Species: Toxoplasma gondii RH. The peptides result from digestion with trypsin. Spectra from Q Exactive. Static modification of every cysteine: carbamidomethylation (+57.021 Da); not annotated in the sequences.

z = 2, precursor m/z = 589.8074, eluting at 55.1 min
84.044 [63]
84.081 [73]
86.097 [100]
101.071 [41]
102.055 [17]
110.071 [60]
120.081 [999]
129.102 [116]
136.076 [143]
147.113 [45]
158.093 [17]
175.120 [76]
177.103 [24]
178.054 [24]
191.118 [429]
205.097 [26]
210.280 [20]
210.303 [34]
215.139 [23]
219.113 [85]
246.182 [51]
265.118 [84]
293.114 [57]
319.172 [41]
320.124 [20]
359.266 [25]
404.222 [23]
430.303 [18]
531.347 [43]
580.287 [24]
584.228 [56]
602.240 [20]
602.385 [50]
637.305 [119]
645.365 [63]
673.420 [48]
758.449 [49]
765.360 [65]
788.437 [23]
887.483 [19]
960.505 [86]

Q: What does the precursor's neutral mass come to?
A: Applying (m/z − 1.00728) × 2 yields 1177.600 Da.

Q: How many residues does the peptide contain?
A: Its length is 12 residues.

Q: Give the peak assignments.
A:
y1 +K: 147.113
y2 +V: 246.182
y3 +I: 359.266
y4 +A: 430.303
y5 +T: 531.347
y6 +A: 602.385
y7 +A: 673.420
y8 +D: 788.437
y10 +GD: 960.505
b2 +AF: 219.113
y1-18: 129.102
a2: 191.118
int. FG-28: 177.103
int. FG: 205.097
int. FGD: 320.124
imm(K-17): 84.081
imm(L/I): 86.097
imm(F): 120.081

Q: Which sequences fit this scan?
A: AFGDDAATAIVK (firm)
Further peaks fit a co-eluting peptide: FSSCGGGGGSFGAGGGFGSR [z=3] - y1 175.120, y3 319.172, y6 580.287, y7 637.305, y9 765.360